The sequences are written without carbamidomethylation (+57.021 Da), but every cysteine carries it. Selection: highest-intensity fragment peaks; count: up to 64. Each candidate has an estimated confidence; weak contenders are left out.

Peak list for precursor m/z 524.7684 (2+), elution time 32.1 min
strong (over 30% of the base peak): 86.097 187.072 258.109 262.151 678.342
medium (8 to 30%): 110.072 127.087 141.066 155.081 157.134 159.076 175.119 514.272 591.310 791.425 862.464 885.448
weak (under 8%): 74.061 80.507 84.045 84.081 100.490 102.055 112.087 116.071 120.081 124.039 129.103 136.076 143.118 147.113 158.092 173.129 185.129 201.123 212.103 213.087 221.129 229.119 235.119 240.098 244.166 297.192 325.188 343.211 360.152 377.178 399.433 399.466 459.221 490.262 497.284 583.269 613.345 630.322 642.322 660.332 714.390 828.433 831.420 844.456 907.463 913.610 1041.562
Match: GEALSTLDSR - 99%
Calculated mass: 1047.5197 Da
Precursor mass error: +2.5 ppm
Matched intensity: 76%
Protein match: Vesicle-trafficking protein SEC22b (A0A3Q0KEG2)
Neutral mass: 1047.522 Da
Residues whose order the peaks leave open: G1-E2
Ion assignments:
74.06 immonium T
84.05 immonium E-H2O
86.10 immonium L/I
102.06 immonium E
112.09 immonium R-NH3
157.13 internal-AL-CO
158.09 y1-NH3
159.08 a2
173.13 internal-LS-CO
175.12 y1
185.13 internal-AL
187.07 b2
201.12 internal-LS
229.12 internal-LD
240.10 b3-H2O
258.11 b3
262.15 y2
360.15 y3-NH3
377.18 y3
490.26 y4
591.31 y5
660.33 y6-H2O
678.34 y6
791.43 y7
844.46 y8-H2O
862.46 y8

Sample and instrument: Sample organism: Schistosoma mansoni. Sample conditions: material: esophageal fragment; time: adult, 45 days after mouse infection. Proteins were digested with trypsin.